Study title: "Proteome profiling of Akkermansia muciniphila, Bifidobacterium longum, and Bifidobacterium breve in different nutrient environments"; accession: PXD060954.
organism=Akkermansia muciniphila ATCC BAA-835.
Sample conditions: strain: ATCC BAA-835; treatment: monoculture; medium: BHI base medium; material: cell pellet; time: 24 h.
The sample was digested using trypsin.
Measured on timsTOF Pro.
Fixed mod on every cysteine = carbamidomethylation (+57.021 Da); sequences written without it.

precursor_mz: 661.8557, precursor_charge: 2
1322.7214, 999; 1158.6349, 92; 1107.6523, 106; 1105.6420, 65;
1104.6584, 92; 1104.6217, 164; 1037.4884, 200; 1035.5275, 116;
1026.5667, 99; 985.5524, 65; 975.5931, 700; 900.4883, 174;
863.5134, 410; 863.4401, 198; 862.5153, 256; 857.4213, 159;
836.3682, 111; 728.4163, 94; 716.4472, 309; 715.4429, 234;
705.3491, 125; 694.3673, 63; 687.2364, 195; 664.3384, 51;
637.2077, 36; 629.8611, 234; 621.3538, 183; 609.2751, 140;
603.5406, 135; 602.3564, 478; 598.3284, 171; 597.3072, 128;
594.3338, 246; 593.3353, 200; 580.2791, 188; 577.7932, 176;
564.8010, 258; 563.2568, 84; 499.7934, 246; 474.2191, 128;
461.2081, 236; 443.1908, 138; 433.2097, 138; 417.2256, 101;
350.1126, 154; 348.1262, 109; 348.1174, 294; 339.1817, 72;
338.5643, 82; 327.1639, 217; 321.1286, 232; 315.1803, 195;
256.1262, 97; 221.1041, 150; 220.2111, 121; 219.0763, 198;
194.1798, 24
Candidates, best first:
  M[Oxidation]AELFLNSLLR, probability 0.99
Molecular formula: C59H99N15O17S | Share of listed intensity explained: 38% | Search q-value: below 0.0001 | From protein: 6,7-dimethyl-8-ribityllumazine synthase (ribH, B2UNE9) | Precursor neutral mass: 1321.697 Da | Order not fixed by the main ion series: M1-A2, N7-L9, L10-R11
What each peak is:
1322.7214, 999 prec; 1158.6349, 92 y10-17; 1107.6523, 106 ?; 1105.6420, 65 ?;
1104.6584, 92 y9; 1104.6217, 164 ?; 1037.4884, 200 ?; 1035.5275, 116 b9;
1026.5667, 99 ?; 985.5524, 65 ?; 975.5931, 700 y8; 900.4883, 174 ?;
863.5134, 410 ?; 863.4401, 198 ?; 862.5153, 256 y7; 857.4213, 159 ?;
836.3682, 111 ?; 728.4163, 94 ?; 716.4472, 309 ?; 715.4429, 234 y6;
705.3491, 125 ?; 694.3673, 63 ?; 687.2364, 195 ?; 664.3384, 51 ?;
637.2077, 36 ?; 629.8611, 234 prec-64^2; 621.3538, 183 ?; 609.2751, 140 ?;
603.5406, 135 ?; 602.3564, 478 y5; 598.3284, 171 ?; 597.3072, 128 ?;
594.3338, 246 ?; 593.3353, 200 ?; 580.2791, 188 ?; 577.7932, 176 ?;
564.8010, 258 ?; 563.2568, 84 ?; 499.7934, 246 ?; 474.2191, 128 ?;
461.2081, 236 b4; 443.1908, 138 b4-18; 433.2097, 138 a4; 417.2256, 101 ?;
350.1126, 154 ?; 348.1262, 109 b3; 348.1174, 294 ?; 339.1817, 72 ?;
338.5643, 82 ?; 327.1639, 217 ?; 321.1286, 232 ?; 315.1803, 195 ?;
256.1262, 97 ?; 221.1041, 150 ?; 220.2111, 121 ?; 219.0763, 198 b2;
194.1798, 24 ?